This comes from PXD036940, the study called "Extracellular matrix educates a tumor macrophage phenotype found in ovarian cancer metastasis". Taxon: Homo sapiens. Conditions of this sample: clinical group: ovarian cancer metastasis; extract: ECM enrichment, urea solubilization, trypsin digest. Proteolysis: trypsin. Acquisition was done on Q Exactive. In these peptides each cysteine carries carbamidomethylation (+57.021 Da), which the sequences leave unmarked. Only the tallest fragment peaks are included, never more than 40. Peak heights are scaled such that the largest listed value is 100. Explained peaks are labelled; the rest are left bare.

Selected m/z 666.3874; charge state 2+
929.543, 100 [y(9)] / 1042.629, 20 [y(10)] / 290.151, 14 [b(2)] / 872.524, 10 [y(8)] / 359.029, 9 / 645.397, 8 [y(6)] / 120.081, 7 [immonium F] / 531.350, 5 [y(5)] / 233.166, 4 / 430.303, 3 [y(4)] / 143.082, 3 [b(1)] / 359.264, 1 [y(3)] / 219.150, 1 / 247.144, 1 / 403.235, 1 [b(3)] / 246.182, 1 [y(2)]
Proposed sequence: (carb)-VFIGNLNTALVK
Confidence in the match: 85%
Modified residues: carbamylation on the N-terminus
Formula: C61H102N16O17
Share of listed intensity explained: 92%
Backbone bonds with an ion: 9 of 11
Neutral mass: 1330.760 Da
Order not shown by the fragments: N5-L6, V11-K12